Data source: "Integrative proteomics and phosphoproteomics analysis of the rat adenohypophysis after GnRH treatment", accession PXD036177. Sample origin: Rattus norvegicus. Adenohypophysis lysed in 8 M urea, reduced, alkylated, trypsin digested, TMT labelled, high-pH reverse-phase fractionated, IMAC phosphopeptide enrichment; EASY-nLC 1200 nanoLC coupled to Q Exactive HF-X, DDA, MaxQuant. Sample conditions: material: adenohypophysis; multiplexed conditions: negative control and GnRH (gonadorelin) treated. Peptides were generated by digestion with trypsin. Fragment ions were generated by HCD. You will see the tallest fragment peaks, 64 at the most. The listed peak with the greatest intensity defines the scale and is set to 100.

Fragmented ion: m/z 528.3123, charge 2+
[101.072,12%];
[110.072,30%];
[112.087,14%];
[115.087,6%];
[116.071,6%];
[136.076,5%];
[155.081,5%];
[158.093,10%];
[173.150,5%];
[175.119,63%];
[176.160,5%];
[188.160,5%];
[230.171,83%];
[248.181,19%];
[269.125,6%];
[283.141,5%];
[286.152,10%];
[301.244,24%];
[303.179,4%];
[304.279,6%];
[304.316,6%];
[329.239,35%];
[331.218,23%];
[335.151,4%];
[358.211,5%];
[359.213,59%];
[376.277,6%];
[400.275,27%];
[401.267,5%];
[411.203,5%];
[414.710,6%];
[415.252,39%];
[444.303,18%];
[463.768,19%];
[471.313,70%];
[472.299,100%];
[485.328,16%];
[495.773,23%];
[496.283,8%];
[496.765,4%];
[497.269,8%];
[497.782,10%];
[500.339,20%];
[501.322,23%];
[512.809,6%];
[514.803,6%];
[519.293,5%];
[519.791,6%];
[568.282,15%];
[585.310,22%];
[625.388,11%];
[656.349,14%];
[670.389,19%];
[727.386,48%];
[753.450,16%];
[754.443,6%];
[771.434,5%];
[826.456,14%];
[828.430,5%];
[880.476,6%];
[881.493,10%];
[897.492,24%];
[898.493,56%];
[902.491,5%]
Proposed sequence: [+229.1629]-VAAPGQQR
Certainty: near certain
Modifications: a TMT 6/10/11-plex tag on the N-terminus; Molecular formula: C42[13C]4H79N14[15N]O13; Precursor error: +1.3 ppm; Intensity explained: 42%; Bonds covered: 6 of 7; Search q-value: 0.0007; Protein's organism: Rattus norvegicus; Precursor neutral mass: 1054.610 Da; Residues the ladder does not order: P4-G5
Fragment annotation: imm Q 101.072, imm R-NH3 112.087, y1-NH3 158.093, y1 175.119, whole tag 230.171, int PGQ 283.141, y2-NH3 286.152, a1 301.244, y2 303.179, b1 329.239, b2 400.275, b3 471.313, y5-NH3 568.282, y5 585.310, b5 625.388, y6 656.349, y7 727.386, b6 753.450